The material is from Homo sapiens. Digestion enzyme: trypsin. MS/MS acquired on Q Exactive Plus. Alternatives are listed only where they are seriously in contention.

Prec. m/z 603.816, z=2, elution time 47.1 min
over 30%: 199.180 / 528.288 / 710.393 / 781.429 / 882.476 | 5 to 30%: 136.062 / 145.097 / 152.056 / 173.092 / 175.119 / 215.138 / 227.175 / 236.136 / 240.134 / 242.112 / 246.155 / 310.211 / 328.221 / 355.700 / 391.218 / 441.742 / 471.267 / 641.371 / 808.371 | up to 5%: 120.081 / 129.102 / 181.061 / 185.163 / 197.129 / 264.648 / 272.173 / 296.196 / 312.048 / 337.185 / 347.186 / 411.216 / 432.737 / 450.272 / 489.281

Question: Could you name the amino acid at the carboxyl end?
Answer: It is arginine (R).

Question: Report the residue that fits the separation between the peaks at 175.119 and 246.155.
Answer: Taking the difference yields 71.036, in agreement with alanine (A), residue mass 71.037.

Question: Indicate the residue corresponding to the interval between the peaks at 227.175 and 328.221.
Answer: Observed difference: 101.046. Matching residue: threonine (T). Residue mass: 101.048.

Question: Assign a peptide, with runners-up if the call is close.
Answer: LLTAS[Phospho]LGPQAR
How sure: 0.99

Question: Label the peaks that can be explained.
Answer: 175.119 -> y1 +R | 246.155 -> y2 +A | 471.267 -> y4 +PQ | 528.288 -> y5 +G | 264.648 -> y5++ | 641.371 -> y6 +L | 808.371 -> y7 +S[Phospho] | 227.175 -> b2 +LL | 328.221 -> b3 +T | 710.393 -> y7-H3PO4 | 355.700 -> y7-H3PO4++ | 781.429 -> y8-H3PO4 | 391.218 -> y8-H3PO4++ | 882.476 -> y9-H3PO4 | 441.742 -> y9-H3PO4++ | 310.211 -> b3-H2O | 199.180 -> a2 | 145.097 -> int TA-CO | 173.092 -> int TA | 197.129 -> int LT-H2O | 215.138 -> int LT

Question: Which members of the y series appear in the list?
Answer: y1, y2, y4, y5, y6 and y7.

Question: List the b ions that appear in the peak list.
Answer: b2 and b3.